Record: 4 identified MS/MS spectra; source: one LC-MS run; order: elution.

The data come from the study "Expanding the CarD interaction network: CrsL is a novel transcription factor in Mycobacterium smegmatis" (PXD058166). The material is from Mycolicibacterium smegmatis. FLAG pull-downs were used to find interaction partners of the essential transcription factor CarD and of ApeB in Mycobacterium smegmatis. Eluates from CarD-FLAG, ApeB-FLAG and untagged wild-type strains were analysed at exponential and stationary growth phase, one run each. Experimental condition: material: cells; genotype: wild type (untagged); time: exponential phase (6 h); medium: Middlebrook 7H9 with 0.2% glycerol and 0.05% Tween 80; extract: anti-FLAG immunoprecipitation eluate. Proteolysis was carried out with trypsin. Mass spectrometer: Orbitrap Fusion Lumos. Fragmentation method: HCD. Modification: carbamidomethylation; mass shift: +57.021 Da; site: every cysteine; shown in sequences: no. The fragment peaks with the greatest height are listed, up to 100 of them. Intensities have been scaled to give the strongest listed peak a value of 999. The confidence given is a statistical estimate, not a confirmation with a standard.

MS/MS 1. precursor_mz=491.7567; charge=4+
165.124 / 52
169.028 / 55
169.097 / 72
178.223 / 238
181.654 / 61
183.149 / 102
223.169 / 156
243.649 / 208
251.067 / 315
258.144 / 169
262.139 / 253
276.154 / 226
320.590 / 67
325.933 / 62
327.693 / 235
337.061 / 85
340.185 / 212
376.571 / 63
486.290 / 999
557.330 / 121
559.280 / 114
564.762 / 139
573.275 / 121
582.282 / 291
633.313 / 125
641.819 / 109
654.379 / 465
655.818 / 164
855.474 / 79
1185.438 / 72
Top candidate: EFKCRVNSAAFPAPIEK, probable, 90%
PTMs: only the fixed ones
Molecular formula: C88H138N24O25S
Explained intensity: 60%
Measured neutral mass: 1962.998 Da
Peak labels:
m/z 169.097: int(PA)
m/z 243.649: y4^2
m/z 258.144: y2-18
m/z 276.154: y2
m/z 327.693: y6^2
m/z 340.185: int(PIE)
m/z 486.290: y4
m/z 557.330: y5
m/z 573.275: b10-18^2
m/z 582.282: b10^2
m/z 654.379: y6
m/z 655.818: b11^2

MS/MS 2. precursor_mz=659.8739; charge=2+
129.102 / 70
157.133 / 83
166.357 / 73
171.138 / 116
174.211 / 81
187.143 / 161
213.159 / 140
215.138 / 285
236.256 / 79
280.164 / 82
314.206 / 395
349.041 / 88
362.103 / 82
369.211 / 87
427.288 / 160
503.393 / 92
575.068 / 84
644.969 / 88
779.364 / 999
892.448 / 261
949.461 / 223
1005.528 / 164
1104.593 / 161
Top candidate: TLVIIPTYNER, probable, 90%
PTMs: none
Molecular formula: C60H99N15O18
Explained intensity: 67%
Source protein: Polyprenol monophosphomannose synthase (ppm1, A0QZ12)
Position in protein: 24-34
Measured neutral mass: 1317.733 Da
Peak labels:
m/z 187.143: a2
m/z 213.159: int(LV)
m/z 215.138: b2
m/z 314.206: b3
m/z 427.288: b4
m/z 779.364: y6
m/z 892.448: y7
m/z 1005.528: y8
m/z 1104.593: y9

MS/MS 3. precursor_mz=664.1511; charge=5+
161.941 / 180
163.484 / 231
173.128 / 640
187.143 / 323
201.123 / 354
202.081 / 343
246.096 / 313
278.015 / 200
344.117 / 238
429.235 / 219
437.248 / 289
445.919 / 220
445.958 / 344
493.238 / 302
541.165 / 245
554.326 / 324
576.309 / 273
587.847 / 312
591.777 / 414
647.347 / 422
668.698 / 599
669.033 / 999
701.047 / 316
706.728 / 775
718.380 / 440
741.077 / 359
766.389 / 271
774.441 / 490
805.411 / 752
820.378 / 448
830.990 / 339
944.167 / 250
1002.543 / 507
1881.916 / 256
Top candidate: SIVHPSYNSNTLNNDIM(ox)LIKLKSAASLNSR, probable, 90%
PTMs: oxidation on M17
Molecular formula: C142H238N42O47S
Explained intensity: 64%
Source protein: Serine protease 1 (PRSS1, P00760)
Position in protein: 93-122
Measured neutral mass: 3315.719 Da
Peak labels:
m/z 173.128: a2
m/z 201.123: b2
m/z 202.081: int(NS)
m/z 344.117: int(NND)
m/z 437.248: b4
m/z 493.238: b9^2
m/z 554.326: y15^3
m/z 576.309: y5
m/z 587.847: y11^2
m/z 591.777: b11-18^2
m/z 647.347: y6
m/z 668.698: y18^3
m/z 669.033: y18^3 iso1
m/z 718.380: y7
m/z 766.389: b7-18
m/z 774.441: y14^2
m/z 805.411: y8
m/z 830.990: y15^2
m/z 1002.543: y18^2

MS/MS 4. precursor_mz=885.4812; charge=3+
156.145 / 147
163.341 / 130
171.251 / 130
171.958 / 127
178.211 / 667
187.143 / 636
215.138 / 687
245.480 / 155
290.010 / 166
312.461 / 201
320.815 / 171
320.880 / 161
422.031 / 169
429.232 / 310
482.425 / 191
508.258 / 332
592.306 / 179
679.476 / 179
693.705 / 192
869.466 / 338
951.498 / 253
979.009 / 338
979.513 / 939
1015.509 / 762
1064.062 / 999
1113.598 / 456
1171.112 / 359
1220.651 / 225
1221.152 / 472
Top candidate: TLVDVGLGYVRLGQPAPTLSGGEAQR, probable, 90%
PTMs: none
Molecular formula: C116H192N34O37
Explained intensity: 57%
Source protein: UvrABC system protein A (uvrA, A0QYW4)
Position in protein: 822-847
Measured neutral mass: 2653.422 Da
Peak labels:
m/z 187.143: a2
m/z 215.138: b2
m/z 429.232: b4
m/z 508.258: y10^2
m/z 592.306: y12^2
m/z 979.009: y19^2
m/z 1015.509: y10
m/z 1064.062: y21^2
m/z 1113.598: y22^2
m/z 1171.112: y23^2
m/z 1220.651: y24^2
m/z 1221.152: y24^2 iso1